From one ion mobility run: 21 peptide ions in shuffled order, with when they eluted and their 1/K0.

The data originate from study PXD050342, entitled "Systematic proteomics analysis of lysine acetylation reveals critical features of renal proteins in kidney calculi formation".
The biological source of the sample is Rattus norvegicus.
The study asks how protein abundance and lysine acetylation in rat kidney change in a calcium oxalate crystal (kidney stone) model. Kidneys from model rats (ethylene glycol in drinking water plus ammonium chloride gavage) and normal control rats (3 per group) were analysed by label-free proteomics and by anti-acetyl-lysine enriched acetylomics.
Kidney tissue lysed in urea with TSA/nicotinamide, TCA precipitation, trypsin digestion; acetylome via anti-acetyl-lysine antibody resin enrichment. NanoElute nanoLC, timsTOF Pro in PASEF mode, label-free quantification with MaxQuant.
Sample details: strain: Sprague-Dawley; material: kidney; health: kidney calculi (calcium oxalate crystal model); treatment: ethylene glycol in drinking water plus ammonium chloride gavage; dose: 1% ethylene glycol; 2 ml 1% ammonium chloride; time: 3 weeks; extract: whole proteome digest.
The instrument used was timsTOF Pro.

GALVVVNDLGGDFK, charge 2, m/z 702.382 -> 1/K0 1.009, RT 65.2 min
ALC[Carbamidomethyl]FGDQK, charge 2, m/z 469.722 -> 1/K0 0.828, RT 21.9 min
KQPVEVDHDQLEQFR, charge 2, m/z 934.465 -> 1/K0 1.098, RT 27.8 min
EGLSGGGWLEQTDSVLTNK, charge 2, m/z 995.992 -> 1/K0 1.227, RT 68.8 min
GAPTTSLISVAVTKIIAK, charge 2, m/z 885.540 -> 1/K0 1.239, RT 77.5 min
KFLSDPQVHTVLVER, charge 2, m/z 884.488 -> 1/K0 1.158, RT 38.7 min
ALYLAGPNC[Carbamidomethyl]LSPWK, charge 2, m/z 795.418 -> 1/K0 1.070, RT 69.9 min
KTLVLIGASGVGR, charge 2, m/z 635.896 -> 1/K0 0.985, RT 38.0 min
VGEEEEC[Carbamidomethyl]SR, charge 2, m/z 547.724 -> 1/K0 0.854, RT 6.7 min
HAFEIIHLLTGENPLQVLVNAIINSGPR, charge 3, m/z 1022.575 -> 1/K0 1.089, RT 89.7 min
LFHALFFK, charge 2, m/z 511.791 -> 1/K0 0.879, RT 57.7 min
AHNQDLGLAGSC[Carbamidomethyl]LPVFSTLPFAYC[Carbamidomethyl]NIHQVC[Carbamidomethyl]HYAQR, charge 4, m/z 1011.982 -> 1/K0 1.227, RT 78.1 min
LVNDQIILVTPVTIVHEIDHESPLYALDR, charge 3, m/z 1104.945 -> 1/K0 1.176, RT 81.6 min
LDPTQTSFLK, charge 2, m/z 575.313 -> 1/K0 0.900, RT 43.6 min
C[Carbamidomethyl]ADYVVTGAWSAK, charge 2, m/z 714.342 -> 1/K0 1.010, RT 44.2 min
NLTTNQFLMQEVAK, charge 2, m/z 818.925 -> 1/K0 1.091, RT 58.9 min
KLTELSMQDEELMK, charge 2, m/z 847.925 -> 1/K0 1.127, RT 43.9 min
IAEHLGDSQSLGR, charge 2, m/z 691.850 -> 1/K0 1.014, RT 18.0 min
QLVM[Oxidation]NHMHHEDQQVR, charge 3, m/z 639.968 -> 1/K0 0.913, RT 7.7 min
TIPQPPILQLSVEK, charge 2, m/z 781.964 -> 1/K0 1.072, RT 72.8 min
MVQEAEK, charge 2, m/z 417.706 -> 1/K0 0.796, RT 7.4 min